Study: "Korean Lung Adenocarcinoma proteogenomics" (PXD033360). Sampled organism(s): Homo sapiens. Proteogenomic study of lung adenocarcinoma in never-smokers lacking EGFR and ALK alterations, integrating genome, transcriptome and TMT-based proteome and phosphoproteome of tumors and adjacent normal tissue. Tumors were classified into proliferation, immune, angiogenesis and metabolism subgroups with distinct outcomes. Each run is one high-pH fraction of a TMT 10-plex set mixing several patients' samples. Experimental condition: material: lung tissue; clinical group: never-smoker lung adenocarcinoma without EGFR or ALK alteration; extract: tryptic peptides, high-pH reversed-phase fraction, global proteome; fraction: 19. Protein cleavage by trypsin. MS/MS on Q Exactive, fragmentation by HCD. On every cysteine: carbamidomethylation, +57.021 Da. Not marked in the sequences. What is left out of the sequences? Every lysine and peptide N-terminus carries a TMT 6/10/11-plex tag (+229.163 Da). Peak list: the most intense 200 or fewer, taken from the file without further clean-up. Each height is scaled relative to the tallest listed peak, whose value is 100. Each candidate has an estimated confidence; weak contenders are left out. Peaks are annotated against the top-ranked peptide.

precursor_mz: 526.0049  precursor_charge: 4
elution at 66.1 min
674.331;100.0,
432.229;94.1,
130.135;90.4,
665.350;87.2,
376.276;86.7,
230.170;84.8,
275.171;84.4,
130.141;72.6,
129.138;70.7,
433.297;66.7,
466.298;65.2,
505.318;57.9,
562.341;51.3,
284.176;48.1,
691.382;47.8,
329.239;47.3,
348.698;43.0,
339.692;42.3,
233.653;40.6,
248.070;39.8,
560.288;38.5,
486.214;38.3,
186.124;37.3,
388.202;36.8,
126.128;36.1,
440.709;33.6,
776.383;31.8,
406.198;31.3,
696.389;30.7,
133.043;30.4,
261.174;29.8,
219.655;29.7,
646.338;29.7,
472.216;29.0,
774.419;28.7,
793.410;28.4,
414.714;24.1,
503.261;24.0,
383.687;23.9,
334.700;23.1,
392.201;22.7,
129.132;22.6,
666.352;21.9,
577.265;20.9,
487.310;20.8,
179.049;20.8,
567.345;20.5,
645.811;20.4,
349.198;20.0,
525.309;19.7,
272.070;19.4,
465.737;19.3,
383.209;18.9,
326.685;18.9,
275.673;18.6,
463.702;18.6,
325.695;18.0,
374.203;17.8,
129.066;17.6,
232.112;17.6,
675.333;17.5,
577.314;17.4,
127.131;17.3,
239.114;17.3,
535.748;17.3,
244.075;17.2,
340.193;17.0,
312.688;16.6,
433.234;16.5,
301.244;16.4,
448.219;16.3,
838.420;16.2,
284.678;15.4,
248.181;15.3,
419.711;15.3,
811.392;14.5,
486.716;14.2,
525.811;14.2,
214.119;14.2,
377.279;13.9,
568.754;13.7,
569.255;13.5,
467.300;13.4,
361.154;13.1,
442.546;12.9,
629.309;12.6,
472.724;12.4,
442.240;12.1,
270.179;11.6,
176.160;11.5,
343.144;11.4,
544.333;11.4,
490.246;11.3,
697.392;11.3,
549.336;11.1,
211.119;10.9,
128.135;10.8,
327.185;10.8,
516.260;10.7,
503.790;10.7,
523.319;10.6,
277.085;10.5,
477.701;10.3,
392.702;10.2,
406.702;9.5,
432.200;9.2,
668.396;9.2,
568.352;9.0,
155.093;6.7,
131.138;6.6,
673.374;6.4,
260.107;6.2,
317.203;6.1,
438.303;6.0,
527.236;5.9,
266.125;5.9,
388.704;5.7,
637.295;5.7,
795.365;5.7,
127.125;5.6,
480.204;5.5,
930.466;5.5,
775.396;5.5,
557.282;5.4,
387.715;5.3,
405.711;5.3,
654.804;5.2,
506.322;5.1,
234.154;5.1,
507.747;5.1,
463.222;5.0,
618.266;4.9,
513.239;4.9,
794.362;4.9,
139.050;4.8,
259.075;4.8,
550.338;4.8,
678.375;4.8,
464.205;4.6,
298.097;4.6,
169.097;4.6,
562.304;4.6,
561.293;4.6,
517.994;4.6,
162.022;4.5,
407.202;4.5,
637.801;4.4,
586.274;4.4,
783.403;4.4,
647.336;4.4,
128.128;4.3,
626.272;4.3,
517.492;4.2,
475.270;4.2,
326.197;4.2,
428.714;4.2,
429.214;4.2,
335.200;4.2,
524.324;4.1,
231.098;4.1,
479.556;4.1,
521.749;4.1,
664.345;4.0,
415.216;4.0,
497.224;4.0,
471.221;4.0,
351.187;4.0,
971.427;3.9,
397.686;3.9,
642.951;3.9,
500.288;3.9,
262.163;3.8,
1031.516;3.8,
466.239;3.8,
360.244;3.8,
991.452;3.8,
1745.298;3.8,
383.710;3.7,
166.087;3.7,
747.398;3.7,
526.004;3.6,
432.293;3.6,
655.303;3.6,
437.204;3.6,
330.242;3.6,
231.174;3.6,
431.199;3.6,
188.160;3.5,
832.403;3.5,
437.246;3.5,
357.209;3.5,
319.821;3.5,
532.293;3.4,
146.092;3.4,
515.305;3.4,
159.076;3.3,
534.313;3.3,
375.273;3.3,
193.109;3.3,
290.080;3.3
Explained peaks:
y1	376.276
y2	505.318
y3	665.350
y4	793.410
y5	930.466
y5^2+	465.737
y6	1031.516
y6^2+	516.260
y8^2+	645.811
b1	317.203
b2	432.229
b3	503.261
b4	560.288
b5	674.331
b6	811.392
b6^2+	406.198
b7	971.427
b7^2+	486.214
b8^2+	535.748
b9^2+	586.274
b10^2+	654.804
b11^3+	479.556
y2-18	487.310
y3-18	647.336
y4-18	775.396
y4-17	776.383
y4-18^2+	388.202
y6-17^2+	507.747
y7-17^2+	557.282
y8-17^2+	637.295
b6-17	794.362
b6-17^2+	397.686
b7-17^2+	477.701
b9-18^2+	577.265
a3	475.270
a4	532.293
a5	646.338
precursor-17^4+	521.749
precursor^4+	526.004
int. CVT-18	343.144
int. CVT	361.154
int. VTHQ	466.239
C(cam) immonium	133.043
whole tag	230.170
reporter ion	126.128
reporter ion	127.125
reporter ion	127.131
reporter ion	128.128
reporter ion	128.135
reporter ion	129.132
reporter ion	129.138
reporter ion	130.135
reporter ion	130.141
reporter ion	131.138
whole tag M+1	231.174
y1 M+1	377.279
y4-18^2+ M+1	388.704
b6^2+ M+1	406.702
b6^2+ M+2	407.202
b2 M+1	433.234
b7^2+ M+1	486.716
y2 M+1	506.322
b4 M+1	561.293
y8-17^2+ M+1	637.801
b10^2+ M+1	655.303
y3 M+1	666.352
b5 M+1	675.333
Match: SDAGNHCVTHQCEK, secure
Molecular formula: C79[13C]8H139N25[15N]2O29S2
Theoretical neutral mass: 2099.9883 Da
Mass error: +1.1 ppm
Intensity explained: 45%
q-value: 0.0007
Protein match: Mucin-5AC (MUC5AC, P98088)
Taxon: Homo sapiens
Neutral mass: 2099.990 Da
Peptide ends: one end was not made by the enzyme
Residues the ladder does not order: none